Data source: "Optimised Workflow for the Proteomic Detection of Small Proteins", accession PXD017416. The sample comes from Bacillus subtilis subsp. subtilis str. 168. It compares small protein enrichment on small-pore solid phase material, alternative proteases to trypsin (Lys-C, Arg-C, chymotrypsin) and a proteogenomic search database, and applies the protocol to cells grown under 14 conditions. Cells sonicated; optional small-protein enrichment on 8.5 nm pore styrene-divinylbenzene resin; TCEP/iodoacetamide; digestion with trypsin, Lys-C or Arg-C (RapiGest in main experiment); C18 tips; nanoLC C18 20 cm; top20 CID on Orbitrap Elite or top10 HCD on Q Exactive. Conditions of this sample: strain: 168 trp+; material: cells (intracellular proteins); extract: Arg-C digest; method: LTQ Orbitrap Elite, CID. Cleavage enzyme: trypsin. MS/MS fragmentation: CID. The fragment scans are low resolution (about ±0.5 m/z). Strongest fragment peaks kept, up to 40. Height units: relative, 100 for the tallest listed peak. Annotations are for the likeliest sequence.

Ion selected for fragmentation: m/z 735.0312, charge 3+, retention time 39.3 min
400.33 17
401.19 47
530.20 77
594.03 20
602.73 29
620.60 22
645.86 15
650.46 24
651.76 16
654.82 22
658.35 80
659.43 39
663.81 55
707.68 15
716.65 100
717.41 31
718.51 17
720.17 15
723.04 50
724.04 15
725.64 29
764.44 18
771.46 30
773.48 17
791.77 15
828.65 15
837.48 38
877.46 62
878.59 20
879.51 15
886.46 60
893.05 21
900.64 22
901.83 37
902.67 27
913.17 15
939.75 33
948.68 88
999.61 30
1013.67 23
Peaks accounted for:
* 401.19 = y3
* 530.20 = y4
* 658.35 = y5
* 771.46 = y6
* 886.46 = y7
* 999.61 = y8
* 663.81 = y11++
* 913.17 = y16++
* 948.68 = y17++
* 764.44 = b7
* 877.46 = b8
* 602.73 = b11++
* 716.65 = b13++
* 773.48 = b14++
* 837.48 = b15++
* 901.83 = b16++
* 654.82 = y11-H2O++
* 594.03 = b11-H2O++
* 650.46 = b12-H2O++
* 828.65 = b15-H2O++
* 893.05 = b16-H2O++
* 878.59 = b8 M+1
Best candidate: FC[+57.0215]AVKTGLPTELDLQEPER
Estimated confidence: confident
Precursor error: -12.4 ppm
Share of listed intensity explained: 68%
Bond coverage: 10 of 18
Source protein: Lipoyl synthase (lipA, O32129)
Protein positions: 73-91
Observed mass: 2202.072 Da
Order not fixed by the main ion series: F1-C2, V4-G7, P9-E11, P17-R19